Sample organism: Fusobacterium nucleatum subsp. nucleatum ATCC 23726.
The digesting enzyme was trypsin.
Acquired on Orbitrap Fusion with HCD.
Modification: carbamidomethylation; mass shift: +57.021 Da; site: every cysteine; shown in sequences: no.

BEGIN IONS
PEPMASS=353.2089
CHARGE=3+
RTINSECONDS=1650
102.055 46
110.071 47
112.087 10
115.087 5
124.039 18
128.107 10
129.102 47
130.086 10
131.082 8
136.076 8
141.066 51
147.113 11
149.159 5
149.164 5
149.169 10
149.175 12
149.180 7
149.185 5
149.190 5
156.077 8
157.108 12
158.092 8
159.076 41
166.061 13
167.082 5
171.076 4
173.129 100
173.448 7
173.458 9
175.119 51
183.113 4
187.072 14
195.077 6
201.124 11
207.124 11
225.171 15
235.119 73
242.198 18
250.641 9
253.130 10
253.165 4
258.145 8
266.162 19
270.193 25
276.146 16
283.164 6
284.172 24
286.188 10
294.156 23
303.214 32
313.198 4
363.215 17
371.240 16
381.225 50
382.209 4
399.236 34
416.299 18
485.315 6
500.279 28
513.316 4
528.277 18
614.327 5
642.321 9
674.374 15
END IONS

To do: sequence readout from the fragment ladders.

The precursor at m/z 353.2089 with charge 3+ has a neutral mass of 1056.605 Da.

With water plus a proton (19.018) as the starting point, the y ladder from the C-terminus reads:
y1 175.119: +156.101 = R
y2 303.214: +128.095 = K
y3 416.299: +113.085 = L/I
The gap from the last y ion to the whole peptide (MH+) is 641.31, which corresponds to unidentified residues

Take a proton (1.007) as the start and read the b series from the N-terminus:
b2 270.193: +269.186 = a gap that fits L/I + R (order open)
b3 399.236: +129.043 = E
b4 528.277: +129.041 = E
b5 642.321: +114.044 = N
Spacing between the final b ion and MH+ minus water: 397.28 = unidentified residues

So far the sequence reads [gap 269.186]EENLKR, with masses in place of the unread parts. Mass does not tell L from I, so L stands for either.

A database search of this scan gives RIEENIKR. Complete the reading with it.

RI weighs 269.185, for the gap of 269.186.
Total: 1056.604 Da calculated, 1056.605 Da from the precursor.

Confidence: 0.99
Assignments: 175.119 is y1, 303.214 is y2, 416.299 is y3, 270.193 is b2, 399.236 is b3, 528.277 is b4, 642.321 is b5, 157.108 is y1-H2O, 158.092 is y1-NH3, 286.188 is y2-NH3, 513.316 is y4-NH3, 253.165 is b2-NH3, 381.225 is b3-H2O, 382.209 is b3-NH3, 242.198 is a2, 371.240 is a3, 614.327 is a5, 102.055 is E immonium, 112.087 is R-NH3 immonium